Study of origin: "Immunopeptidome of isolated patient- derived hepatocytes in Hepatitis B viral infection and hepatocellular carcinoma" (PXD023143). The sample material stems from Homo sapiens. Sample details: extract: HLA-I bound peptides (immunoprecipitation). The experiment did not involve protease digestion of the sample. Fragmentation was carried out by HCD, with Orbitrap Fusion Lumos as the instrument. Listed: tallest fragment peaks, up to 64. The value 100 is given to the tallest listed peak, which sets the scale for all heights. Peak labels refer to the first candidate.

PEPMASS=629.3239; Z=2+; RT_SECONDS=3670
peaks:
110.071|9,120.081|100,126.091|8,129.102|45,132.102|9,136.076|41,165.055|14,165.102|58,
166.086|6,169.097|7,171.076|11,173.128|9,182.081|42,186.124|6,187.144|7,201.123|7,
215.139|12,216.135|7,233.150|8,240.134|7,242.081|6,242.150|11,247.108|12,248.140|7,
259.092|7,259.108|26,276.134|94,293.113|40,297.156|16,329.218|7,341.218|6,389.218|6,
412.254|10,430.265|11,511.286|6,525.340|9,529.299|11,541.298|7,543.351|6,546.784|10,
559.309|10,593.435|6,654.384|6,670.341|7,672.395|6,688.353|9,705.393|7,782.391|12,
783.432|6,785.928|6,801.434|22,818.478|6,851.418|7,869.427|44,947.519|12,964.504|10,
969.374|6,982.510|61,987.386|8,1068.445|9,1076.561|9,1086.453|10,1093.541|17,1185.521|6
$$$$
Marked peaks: 120.081 is immonium F, 276.134 is b2, 982.510 is y8, 869.427 is y7, 182.081 is y1, 136.076 is immonium Y, 293.113 is y2-H2O, 259.108 is b2-NH3, 1093.541 is y9-NH3, 782.391 is y6, 215.139 is internal-TI, 947.519 is b8, 430.265 is internal-ISKT, 242.150 is internal-QI, 964.504 is y8-H2O, 546.784 is y9-H2O++, 1076.561 is b9, 173.128 is internal-IS-CO, 187.144 is internal-TI-CO, 851.418 is y7-H2O, 201.123 is internal-IS, 216.135 is internal-SK, 705.393 is b6, 259.092 is internal-EE, 329.218 is internal-ISK, 248.140 is a2, 389.218 is b3, 818.478 is b7
Possible sequences:
#1 FQISKTIEEY (secure, 99%)
Mods: none | Elemental formula: C58H88N12O19 | Calculated monoisotopic mass: 1256.6289 Da | From protein: Phosphoglucomutase-1 (PGM1, P36871) | Protein positions: 148-157 | Species: Homo sapiens | Observed mass: 1256.633 Da | Residues the ladder does not order: F1-Q2, K5-T6